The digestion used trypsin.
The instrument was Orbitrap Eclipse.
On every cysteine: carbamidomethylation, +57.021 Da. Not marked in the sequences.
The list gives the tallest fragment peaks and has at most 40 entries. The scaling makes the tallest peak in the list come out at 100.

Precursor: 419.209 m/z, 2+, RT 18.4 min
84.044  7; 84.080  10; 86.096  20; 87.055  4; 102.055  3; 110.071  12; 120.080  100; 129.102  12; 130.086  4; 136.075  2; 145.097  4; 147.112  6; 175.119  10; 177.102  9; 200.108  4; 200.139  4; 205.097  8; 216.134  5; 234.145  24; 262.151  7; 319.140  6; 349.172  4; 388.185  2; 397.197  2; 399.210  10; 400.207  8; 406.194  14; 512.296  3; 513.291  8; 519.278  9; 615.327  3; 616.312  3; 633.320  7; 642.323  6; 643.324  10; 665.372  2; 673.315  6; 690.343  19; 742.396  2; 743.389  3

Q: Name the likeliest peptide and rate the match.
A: FGNLGDSK
Probability correct: 99%
Not ruled out: -

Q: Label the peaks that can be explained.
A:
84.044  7 [unassigned]; 84.080  10 [Imm-K-NH3]; 86.096  20 [Imm-L/I]; 87.055  4 [Imm-N]; 102.055  3 [unassigned]; 110.071  12 [unassigned]; 120.080  100 [Imm-F]; 129.102  12 [y1-H2O]; 130.086  4 [y1-NH3]; 136.075  2 [unassigned]; 145.097  4 [unassigned]; 147.112  6 [y1]; 175.119  10 [unassigned]; 177.102  9 [a2]; 200.108  4 [unassigned]; 200.139  4 [unassigned]; 205.097  8 [b2]; 216.134  5 [y2-H2O]; 234.145  24 [y2]; 262.151  7 [unassigned]; 319.140  6 [b3]; 349.172  4 [y3]; 388.185  2 [y4-H2O]; 397.197  2 [unassigned]; 399.210  10 [unassigned]; 400.207  8 [unassigned]; 406.194  14 [y4]; 512.296  3 [unassigned]; 513.291  8 [unassigned]; 519.278  9 [y5]; 615.327  3 [unassigned]; 616.312  3 [unassigned]; 633.320  7 [y6]; 642.323  6 [unassigned]; 643.324  10 [unassigned]; 665.372  2 [unassigned]; 673.315  6 [y7-NH3]; 690.343  19 [y7]; 742.396  2 [unassigned]; 743.389  3 [unassigned]

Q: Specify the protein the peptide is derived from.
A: DUF155 domain-containing protein (KIW84_062478, A0A9D4W5Z6, Pisum sativum), residues 159 to 166.

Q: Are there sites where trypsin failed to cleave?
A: No site was missed.